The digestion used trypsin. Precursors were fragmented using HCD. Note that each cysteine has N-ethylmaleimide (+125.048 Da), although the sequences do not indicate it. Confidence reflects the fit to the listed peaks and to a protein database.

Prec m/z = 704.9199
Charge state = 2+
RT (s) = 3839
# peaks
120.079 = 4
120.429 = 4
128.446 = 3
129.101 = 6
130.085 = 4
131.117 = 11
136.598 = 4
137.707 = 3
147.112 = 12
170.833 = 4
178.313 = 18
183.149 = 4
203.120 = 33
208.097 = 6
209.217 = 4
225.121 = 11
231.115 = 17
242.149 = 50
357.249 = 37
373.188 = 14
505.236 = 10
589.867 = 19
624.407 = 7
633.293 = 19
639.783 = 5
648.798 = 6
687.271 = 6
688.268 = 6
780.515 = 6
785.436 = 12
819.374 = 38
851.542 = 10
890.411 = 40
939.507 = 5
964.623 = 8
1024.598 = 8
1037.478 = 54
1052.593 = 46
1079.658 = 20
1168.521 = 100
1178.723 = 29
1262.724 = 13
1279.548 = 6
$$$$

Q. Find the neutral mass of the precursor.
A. 1407.825 Da. Working: subtract the proton mass 1.00728 from the m/z, then multiply by 2.

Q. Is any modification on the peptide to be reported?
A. No, none to report.

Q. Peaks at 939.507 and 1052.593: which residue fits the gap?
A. The observed gap, 113.086, agrees with the residue mass of leucine or isoleucine (L/I), 113.084.

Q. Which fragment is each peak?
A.
* 129.101 = y1-18
* 130.085 = y1-17
* 147.112 = y1
* 203.120 = a2
* 231.115 = b2
* 357.249 = y3
* 589.867 = y11^2
* 624.407 = y6
* 780.515 = y7
* 785.436 = b7
* 851.542 = y8
* 939.507 = b9
* 964.623 = y9
* 1024.598 = a10
* 1052.593 = b10
* 1079.658 = y10
* 1178.723 = y11
* 1262.724 = b12

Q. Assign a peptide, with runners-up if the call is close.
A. MVVDLARPGIPLK
Posterior probability: 99%
Likely also present: LQMFAWQSENR, 2+, precursor 705.33. Ions: b2 242.149, b3 373.188, y4 505.236, y5 633.293, y6 819.374, y7 890.411, y8 1037.478, y9 1168.521